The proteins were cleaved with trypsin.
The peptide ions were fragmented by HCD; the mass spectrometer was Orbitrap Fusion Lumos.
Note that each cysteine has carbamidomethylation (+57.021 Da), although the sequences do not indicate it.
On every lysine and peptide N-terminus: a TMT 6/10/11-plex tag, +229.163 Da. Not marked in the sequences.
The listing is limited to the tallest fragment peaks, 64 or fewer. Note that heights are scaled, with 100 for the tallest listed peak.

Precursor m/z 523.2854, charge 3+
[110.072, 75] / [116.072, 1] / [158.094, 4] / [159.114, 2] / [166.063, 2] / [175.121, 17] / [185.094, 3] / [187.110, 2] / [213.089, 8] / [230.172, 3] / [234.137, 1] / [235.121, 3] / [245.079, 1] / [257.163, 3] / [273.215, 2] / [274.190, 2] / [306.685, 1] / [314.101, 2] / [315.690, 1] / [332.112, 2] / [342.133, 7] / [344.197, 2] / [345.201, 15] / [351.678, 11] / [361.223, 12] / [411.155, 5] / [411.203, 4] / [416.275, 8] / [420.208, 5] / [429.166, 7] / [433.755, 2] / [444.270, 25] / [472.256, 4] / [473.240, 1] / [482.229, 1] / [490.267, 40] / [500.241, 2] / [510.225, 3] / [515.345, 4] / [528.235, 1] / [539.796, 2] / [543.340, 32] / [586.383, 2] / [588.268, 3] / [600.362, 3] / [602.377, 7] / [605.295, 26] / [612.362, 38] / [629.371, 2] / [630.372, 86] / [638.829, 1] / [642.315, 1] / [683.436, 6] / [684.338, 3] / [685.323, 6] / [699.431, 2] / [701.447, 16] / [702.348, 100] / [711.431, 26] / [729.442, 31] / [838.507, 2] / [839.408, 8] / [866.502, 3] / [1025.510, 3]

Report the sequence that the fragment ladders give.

The precursor appears at m/z 523.2854 with charge 3+; its neutral mass is 1566.834 Da.

Take water plus a proton (19.018) as the start and read the y series from the C-terminus:
y1 175.121: +156.103 = R
y2 274.190: +99.069 = V
y3 361.223: +87.033 = S
y4 490.267: +129.044 = E
y5 605.295: +115.028 = D
y6 702.348: +97.053 = P
y7 839.408: +137.060 = H
y9 1025.510: +186.102 = a gap that may be S + V (this step gives no order)
Whole peptide (MH+) minus the last y ion: 542.33 = a stretch of undetermined residues

b series, reading in from the N-terminus, initial value a proton (1.007):
b1 345.201: +344.194 = D with the terminal +229.16
b2 444.270: +99.069 = V
b3 543.340: +99.070 = V
b4 630.372: +87.032 = S
b5 729.442: +99.070 = V
b6 866.502: +137.060 = H

Result: DVVSVHPDESVR, 1566.820 Da (calculated).

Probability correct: 99%
Ion assignments:
  110.072 imm(H)
  158.094 y1-NH3
  159.114 internal VS-CO
  175.121 y1
  185.094 internal PD-CO
  187.110 internal VS
  213.089 internal PD
  230.172 whole tag
  235.121 internal HP
  245.079 internal DE
  257.163 y2-NH3
  274.190 y2
  314.101 internal DES-H2O
  332.112 internal DES
  342.133 internal PDE
  344.197 y3-NH3
  345.201 b1
  351.678 y6^2
  361.223 y3
  411.203 y7-H2O^2
  416.275 a2
  420.208 y7^2
  429.166 internal PDES
  433.755 b6^2
  444.270 b2
  472.256 y4-H2O
  473.240 y4-NH3
  490.267 y4
  515.345 a3
  528.235 internal PDESV
  539.796 b8^2
  543.340 b3
  588.268 y5-NH3
  602.377 a4
  605.295 y5
  612.362 b4-H2O
  630.372 b4
  638.829 b10-H2O^2
  684.338 y6-H2O
  685.323 y6-NH3
  701.447 a5
  702.348 y6
  711.431 b5-H2O
  729.442 b5
  838.507 a6
  839.408 y7
  866.502 b6
  1025.510 y9